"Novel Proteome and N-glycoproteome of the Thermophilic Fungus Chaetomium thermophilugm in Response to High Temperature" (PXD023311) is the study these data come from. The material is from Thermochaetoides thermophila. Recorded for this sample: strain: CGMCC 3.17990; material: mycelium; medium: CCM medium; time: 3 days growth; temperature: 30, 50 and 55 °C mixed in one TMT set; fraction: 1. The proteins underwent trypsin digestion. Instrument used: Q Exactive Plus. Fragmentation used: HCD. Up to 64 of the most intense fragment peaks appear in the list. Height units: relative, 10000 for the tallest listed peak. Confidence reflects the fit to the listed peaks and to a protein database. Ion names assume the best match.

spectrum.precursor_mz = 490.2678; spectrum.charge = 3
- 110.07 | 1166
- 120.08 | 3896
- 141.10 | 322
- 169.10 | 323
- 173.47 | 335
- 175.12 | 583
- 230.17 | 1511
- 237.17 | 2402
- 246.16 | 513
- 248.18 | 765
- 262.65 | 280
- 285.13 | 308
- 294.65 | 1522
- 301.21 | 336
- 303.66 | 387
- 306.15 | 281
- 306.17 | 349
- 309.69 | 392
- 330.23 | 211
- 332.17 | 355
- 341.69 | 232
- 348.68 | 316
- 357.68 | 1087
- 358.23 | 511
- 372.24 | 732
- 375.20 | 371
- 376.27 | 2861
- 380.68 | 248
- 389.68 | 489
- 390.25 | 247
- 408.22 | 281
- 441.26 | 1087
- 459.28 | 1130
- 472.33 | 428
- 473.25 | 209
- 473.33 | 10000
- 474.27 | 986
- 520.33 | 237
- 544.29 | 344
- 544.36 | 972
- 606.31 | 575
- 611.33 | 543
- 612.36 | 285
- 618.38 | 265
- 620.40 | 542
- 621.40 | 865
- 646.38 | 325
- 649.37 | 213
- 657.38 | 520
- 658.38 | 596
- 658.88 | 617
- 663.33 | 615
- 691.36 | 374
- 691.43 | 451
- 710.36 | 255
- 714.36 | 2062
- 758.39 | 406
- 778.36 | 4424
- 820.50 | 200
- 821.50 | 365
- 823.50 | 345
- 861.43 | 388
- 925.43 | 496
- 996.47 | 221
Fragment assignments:
  376.27 y1
  473.33 y2
  237.17 y2++
  544.36 y3
  691.43 y4
  301.21 b1
  372.24 b2
  459.28 b3
  606.31 b4
  663.33 b5
  778.36 b6
  925.43 b7
  996.47 b8
  441.26 b3-H2O
  714.36 b6-CH4SO
  861.43 b7-CH4SO
  141.10 int(AP-CO)
  169.10 int(AP)
  120.08 F immonium
  230.17 tag ion
Sequences that fit:
  [TMT6plex]-AASM[Oxidation]GDFAPK[TMT6plex] (confidence 99%)
Modifications: a TMT 6/10/11-plex tag on the N-terminus, oxidation on M4 and a TMT 6/10/11-plex tag on K10; Elemental formula: C59[13C]8H107N13[15N]2O19S; Calculated monoisotopic mass: 1467.7797 Da; Mass error: +1.2 ppm; Bonds covered: 9 of 9; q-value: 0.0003; Protein: Glucose-6-phosphate 1-epimerase (CTHT_0058850, G0SCY8); Location: 275-284; Taxon: Chaetomium thermophilum; Measured neutral mass: 1467.782 Da